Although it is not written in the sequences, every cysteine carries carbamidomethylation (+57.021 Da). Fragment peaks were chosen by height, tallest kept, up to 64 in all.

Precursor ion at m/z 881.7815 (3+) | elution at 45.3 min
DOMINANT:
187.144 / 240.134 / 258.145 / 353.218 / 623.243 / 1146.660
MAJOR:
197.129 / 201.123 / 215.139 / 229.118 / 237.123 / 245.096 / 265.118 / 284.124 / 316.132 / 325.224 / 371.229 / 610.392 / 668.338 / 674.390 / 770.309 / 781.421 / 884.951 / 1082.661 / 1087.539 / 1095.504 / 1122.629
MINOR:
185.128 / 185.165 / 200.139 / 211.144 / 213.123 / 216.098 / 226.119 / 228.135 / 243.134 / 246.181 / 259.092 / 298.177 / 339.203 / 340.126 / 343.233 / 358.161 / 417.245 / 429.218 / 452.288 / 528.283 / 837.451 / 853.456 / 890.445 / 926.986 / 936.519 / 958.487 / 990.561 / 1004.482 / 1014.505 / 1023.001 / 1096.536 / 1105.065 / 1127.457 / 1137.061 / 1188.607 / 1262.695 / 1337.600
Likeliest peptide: GVTIVEEFPADSHDPIVYPM[+15.9949]AIVK
Confidence: probable, 90%
Chemical formula: C121H187N27O37S
Backbone bonds with an ion: 10 of 23
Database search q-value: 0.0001
Protein's organism: Aliivibrio salmonicida
Residues the ladder does not order: G1-T3, V5-E6, P9-D14, P15-I16, P19-I22, V23-K24
Explained peaks: 246.181 [y2], 674.390 [y6], 837.451 [y7], 936.519 [y8], 1146.660 [y10], 884.951 [y16 2+], 958.487 [y17 2+], 1023.001 [y18 2+], 1137.061 [y20 2+], 258.145 [b3], 371.229 [b4], 610.392 [y6-CH4SO], 1082.661 [y10-CH4SO], 1105.065 [y20-CH4SO 2+], 240.134 [b3-H2O], 353.218 [b4-H2O], 452.288 [b5-H2O], 343.233 [a4], 284.124 [int. PAD], 316.132 [int. PM[+15.9949]A], 340.126 [int. DSH], 358.161 [int. VEE], 429.218 [int. PM[+15.9949]AI], 528.283 [int. PM[+15.9949]AIV], 623.243 [int. PADSHD]

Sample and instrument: Species of origin: Aliivibrio salmonicida LFI1238. Sample conditions: strain: LFI1238; medium: minimal medium with 1% beta-chitin as sole carbon source; time: mid-exponential phase. Enzymatic digestion was performed using trypsin. Spectra were acquired by HCD fragmentation; the instrument was Q Exactive.